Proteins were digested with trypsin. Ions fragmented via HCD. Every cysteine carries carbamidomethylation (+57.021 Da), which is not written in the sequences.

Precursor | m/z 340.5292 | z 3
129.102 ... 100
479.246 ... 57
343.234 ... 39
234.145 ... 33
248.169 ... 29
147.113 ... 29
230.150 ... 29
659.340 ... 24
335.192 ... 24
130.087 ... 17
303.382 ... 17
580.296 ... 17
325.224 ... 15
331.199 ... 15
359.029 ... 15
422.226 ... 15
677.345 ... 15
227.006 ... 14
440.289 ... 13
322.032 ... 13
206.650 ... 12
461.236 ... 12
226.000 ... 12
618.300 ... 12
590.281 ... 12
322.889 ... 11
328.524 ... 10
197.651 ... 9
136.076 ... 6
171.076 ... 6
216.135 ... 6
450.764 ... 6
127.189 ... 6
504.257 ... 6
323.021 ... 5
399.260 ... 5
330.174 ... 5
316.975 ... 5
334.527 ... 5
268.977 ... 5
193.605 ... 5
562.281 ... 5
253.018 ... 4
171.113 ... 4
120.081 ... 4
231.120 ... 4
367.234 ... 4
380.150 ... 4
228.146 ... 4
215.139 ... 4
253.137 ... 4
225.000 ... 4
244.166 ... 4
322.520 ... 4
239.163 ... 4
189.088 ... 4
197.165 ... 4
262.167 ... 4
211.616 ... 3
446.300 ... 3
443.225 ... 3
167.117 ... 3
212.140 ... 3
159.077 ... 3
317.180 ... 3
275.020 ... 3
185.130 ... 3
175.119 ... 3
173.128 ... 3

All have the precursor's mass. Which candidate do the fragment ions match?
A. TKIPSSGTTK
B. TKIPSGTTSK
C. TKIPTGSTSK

C
Ion types: b and y; matched: 6 for A, 8 for B and 11 for C.

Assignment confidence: 99%
Peak identities: 129.102 (y1-H2O), 130.087 (y1-NH3), 147.113 (y1), 159.077 (int. TG), 171.076 (int. ST-H2O), 189.088 (int. ST), 211.616 (y4++), 212.140 (b2-H2O), 216.135 (y2-H2O), 230.150 (b2), 231.120 (y5-H2O++), 234.145 (y2), 262.167 (b5-H2O++), 317.180 (y3-H2O), 325.224 (b3-H2O), 330.174 (y7-H2O++), 334.527 (precursor-H2O+++), 335.192 (y3), 343.234 (b3), 422.226 (y4), 440.289 (b4), 450.764 (y9-H2O++), 461.236 (y5-H2O), 479.246 (y5), 562.281 (y6-H2O), 580.296 (y6), 659.340 (y7-H2O), 677.345 (y7)